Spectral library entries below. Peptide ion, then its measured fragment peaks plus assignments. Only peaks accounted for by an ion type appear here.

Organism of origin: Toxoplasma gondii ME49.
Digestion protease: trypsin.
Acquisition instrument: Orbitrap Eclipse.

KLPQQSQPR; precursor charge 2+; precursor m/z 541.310
84.0805	10 immonium K-NH3
86.0963	1 immonium L/I
101.1071	2 a1
198.1239	2 PQ-CO internal
224.1759	4 b2-H2O
225.1599	2 b2-NH3
226.1188	9 PQ internal
242.1866	7 b2
255.1458	1 y2-NH3
272.1720	5 y2
354.1780	3 PQQ internal
363.1888	3 y6-H2O++
372.1944	2 y6++
400.2262	1 y3
412.2076	10 y7-NH3++
420.7206	93 y7++
477.2633	9 y8++
487.2632	6 y4
532.7972	2 parent-NH3++
569.2690	2 PQQSQ internal
598.2960	1 y5-NH3
615.3219	19 y5
726.3546	2 y6-NH3
743.3802	12 y6
823.4062	2 y7-NH3
840.4324	100 y7
953.5161	10 y8
Estimated confidence: 99%

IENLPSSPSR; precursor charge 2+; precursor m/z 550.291
86.0961	32 immonium L/I
87.0550	3 immonium N
102.0546	2 immonium E
175.1194	3 y1
200.1391	8 NL-CO internal
215.1388	12 a2
226.0820	2 EN-H2O internal
228.1343	2 NL internal
243.1339	21 b2
244.0928	6 EN internal
315.6644	6 y6++
339.1658	2 b3-H2O
342.1767	2 y3-NH3
357.1771	30 b3
359.2029	2 y3
442.2661	4 a4
446.2362	2 y4
470.2605	2 b4
533.2672	6 y5
612.3115	3 y6-H2O
613.2932	4 y6-NH3
630.3212	100 y6
743.4036	9 y7
840.4177	3 y8-NH3
857.4465	29 y8
968.4711	3 y9-H2O
969.4601	3 y9-NH3
986.4821	17 y9
Estimated confidence: 99%

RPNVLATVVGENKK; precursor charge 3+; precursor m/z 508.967
101.1074	3 immonium K
129.1018	28 y1-H2O
130.0861	10 y1-NH3
147.1126	20 y1
159.0765	4 GE-CO internal
173.1284	15 TV-CO internal
187.0711	12 GE internal
201.1239	8 TV internal
243.1441	8 NK internal
290.6813	11 b5++
326.2024	10 b6++
337.6956	20 y6++
367.7191	22 b7-H2O++
368.2059	7 b3
376.7222	12 b7++
389.2511	11 y3
417.2536	13 b8-H2O++
439.2799	9 a4
467.2736	47 b4
518.2945	7 y4
575.3168	90 y5
580.3576	34 b5
623.4016	11 a6
651.3958	54 b6
657.3614	7 y6-NH3
674.3856	100 y6
724.4490	11 a7
734.4312	53 b7-H2O
752.4439	64 b7
773.4578	23 y7
823.5189	18 a8
851.5092	46 b8
874.5021	17 y8
945.5405	15 y9
Estimated confidence: 99%

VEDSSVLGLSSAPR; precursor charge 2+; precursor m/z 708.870
102.0546	3 immonium E
175.1188	7 y1
185.1644	14 VL-CO internal
201.1228	23 a2
203.0658	3 DS internal
213.1588	10 VL internal
229.1179	20 b2
255.1447	10 y2-NH3
256.1274	2 SAP internal
272.1710	8 y2
274.1389	3 SSV internal
314.0992	4 EDS-H2O internal
332.1094	4 EDS internal
343.2091	5 y3
344.1454	13 b3
430.2413	6 y4
500.1996	13 b5-H2O
517.2724	27 y5
518.2114	5 b5
599.2679	6 b6-H2O
617.2816	3 b6
630.3571	11 y6
687.3783	100 y7
800.4620	98 y8
899.5272	33 y9
986.5628	25 y10
1073.5938	21 y11
1188.6198	48 y12
1317.6569	8 y13
Estimated confidence: 99%